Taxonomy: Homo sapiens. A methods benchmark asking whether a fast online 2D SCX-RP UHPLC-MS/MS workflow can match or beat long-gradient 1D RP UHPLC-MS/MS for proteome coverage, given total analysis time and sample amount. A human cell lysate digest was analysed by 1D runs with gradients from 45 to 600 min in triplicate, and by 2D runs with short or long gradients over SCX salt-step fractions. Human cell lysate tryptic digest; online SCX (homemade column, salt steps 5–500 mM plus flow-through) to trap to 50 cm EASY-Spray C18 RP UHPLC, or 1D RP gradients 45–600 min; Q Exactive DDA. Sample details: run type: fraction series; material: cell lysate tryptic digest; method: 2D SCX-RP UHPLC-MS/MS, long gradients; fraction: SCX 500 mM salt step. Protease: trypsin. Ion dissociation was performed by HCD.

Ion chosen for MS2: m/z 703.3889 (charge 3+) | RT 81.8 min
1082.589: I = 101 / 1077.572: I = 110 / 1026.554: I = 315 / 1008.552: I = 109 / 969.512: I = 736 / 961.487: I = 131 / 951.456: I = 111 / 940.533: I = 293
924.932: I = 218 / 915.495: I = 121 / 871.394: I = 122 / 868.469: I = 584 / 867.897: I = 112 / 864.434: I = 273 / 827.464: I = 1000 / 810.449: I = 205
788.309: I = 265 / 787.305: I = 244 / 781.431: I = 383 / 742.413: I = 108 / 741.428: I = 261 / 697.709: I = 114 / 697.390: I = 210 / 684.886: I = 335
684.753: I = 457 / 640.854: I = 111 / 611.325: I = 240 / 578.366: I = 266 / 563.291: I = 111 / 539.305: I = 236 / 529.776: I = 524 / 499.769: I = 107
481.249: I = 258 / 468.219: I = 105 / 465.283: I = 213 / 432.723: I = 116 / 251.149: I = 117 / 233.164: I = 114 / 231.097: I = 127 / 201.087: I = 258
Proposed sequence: LREQTLSPTITSGLHN(deam)IAR
Confidence: 0.90
Chemical formula: C90H154N28O30 | Mass error: +3.0 ppm | Explained intensity: 34% | Bond coverage: 7 of 18 | Neutral mass: 2107.145 Da | Stretches of unproven order: L1-L6, P8-T9, G13-L14, H15-R19
Matched peaks: [(969.51, "y9"), (868.47, "y8"), (781.43, "y7"), (1026.55, "b9"), (741.43, "b6"), (611.33, "y5"), (697.39, "p-H2O^3"), (810.45, "b7-H2O"), (697.71, "p-NH3^3"), (640.85, "y12^2"), (1008.55, "b9-H2O"), (1082.59, "y10")]